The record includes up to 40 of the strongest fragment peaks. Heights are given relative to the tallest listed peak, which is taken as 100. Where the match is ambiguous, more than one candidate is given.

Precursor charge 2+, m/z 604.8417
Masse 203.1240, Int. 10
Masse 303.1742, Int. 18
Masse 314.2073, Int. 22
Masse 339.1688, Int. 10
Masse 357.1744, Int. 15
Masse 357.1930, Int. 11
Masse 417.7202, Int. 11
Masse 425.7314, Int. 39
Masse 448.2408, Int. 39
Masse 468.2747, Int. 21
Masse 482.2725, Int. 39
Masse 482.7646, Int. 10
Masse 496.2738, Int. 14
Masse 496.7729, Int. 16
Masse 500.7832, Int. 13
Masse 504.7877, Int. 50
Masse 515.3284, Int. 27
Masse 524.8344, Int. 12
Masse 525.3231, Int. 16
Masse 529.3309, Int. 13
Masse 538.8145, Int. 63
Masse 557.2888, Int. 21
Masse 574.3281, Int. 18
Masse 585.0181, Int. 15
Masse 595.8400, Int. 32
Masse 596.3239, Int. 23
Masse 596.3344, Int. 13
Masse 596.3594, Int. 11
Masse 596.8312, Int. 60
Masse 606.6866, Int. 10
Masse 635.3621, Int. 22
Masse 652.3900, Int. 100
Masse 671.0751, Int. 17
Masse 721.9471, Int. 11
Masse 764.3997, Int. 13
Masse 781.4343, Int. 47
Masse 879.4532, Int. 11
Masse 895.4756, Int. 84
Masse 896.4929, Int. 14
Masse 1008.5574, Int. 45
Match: SLINEHRILN
Probability: 99%
Formula: C52H89N17O16
Calculated mass: 1207.6673 Da
Precursor error: +1.3 ppm
Backbone bonds with an ion: 8 of 9
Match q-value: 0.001
Observed mass: 1207.669 Da
Peak annotations: {"y4": 515.3284, "y5": 652.3900, "y6": 781.4343, "y7": 895.4756, "y7++": 448.2408, "y8": 1008.5574, "y8++": 504.7877, "b3": 314.2073, "b5": 557.2888, "b7++": 425.7314, "b8++": 482.2725, "b9++": 538.8145, "y5-NH3": 635.3621, "y6-NH3": 764.3997, "y8-NH3++": 496.2738, "b6-NH3++": 339.1688, "parent-H2O++": 595.8400, "parent-NH3++": 596.3239, "internal INE": 357.1744, "y8-NH3++ isotope": 496.7729}

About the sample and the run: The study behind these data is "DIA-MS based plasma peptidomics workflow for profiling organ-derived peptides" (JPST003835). Biological source: Mus musculus. Sample conditions: material: muscle; extract: endogenous peptide extract. Sample preparation did not include digestion with a protease. The peptides were measured on timsTOF HT.